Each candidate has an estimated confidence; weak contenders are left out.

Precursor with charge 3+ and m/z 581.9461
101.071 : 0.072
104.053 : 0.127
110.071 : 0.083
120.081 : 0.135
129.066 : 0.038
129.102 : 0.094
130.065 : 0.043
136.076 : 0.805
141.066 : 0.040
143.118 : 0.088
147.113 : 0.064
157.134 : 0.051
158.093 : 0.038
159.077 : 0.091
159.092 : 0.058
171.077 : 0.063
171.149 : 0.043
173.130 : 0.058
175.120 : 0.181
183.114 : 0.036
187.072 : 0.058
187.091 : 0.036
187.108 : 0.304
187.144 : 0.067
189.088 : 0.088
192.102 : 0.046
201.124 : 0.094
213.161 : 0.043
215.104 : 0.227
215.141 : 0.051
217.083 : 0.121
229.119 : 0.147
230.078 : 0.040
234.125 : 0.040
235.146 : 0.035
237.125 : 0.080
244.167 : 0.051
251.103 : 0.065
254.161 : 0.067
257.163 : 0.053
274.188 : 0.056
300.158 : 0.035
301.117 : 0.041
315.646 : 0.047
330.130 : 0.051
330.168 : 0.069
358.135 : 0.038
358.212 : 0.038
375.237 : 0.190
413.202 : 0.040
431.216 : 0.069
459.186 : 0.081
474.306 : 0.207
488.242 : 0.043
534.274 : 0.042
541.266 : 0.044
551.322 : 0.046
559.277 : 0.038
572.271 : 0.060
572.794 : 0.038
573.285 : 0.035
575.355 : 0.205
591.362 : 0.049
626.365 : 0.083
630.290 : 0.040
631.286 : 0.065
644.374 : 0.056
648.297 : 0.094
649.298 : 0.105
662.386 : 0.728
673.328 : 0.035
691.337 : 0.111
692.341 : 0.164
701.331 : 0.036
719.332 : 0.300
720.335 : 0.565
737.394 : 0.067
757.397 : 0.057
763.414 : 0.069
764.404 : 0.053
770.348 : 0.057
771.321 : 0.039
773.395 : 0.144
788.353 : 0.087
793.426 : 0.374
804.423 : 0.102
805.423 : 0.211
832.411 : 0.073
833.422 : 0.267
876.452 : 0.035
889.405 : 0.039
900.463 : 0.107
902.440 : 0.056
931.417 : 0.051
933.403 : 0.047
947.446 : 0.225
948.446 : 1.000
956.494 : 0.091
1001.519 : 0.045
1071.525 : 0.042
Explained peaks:
* 175.12 = y1+ +R
* 274.19 = y2+ +V
* 375.24 = y3+ +T
* 474.31 = y4+ +V
* 575.36 = y5+ +T
* 662.39 = y6+ +S
* 793.43 = y7+ +M
* 956.49 = y8+ +Y
* 1071.53 = y9+ +D
* 217.08 = b2+ +TD
* 330.17 = b3+ +L
* 431.22 = b4+ +T
* 488.24 = b5+ +G
* 559.28 = b6+ +A
* 673.33 = b7+ +N
* 788.35 = b8+ +D
* 158.09 = y1-NH3+
* 257.16 = y2-NH3+
* 358.21 = y3-NH3+
* 644.37 = y6-H2O+
* 413.20 = b4-H2O+
* 541.27 = b6-H2O+
* 770.35 = b8-H2O+
* 771.32 = b8-NH3+
* 933.40 = b9-H2O+
* 189.09 = a2+
* 301.12 = internal-AND
* 358.14 = internal-GAND
* 104.05 = Imm-M
* 136.08 = Imm-Y
What it could be:
#1 TDLTGANDYMSTVTVR (prob. 99%)
Modified residues: none
Molecular formula: C72H118N20O28S
Monoisotopic mass: 1742.8145 Da
Mass error: +1.1 ppm
Explained intensity: 36%
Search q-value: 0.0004
Taxon: Zalophus californianus
Observed mass: 1742.816 Da
Residues whose order the peaks leave open: T1-D2

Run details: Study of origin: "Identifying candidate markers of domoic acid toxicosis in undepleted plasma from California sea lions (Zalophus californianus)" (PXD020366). Sample organism: Zalophus californianus. Re-analysis of undepleted plasma from California sea lions with or without chronic domoic acid toxicosis, to find candidate protein markers of the disease. 31 plasma samples (14 with toxicosis, 17 without) were analysed in randomized order by label-free shotgun proteomics, with a pooled sample as technical replicate. Sample conditions: material: plasma, undepleted. The proteins were cleaved with trypsin. The measurements were made on Orbitrap Fusion Lumos.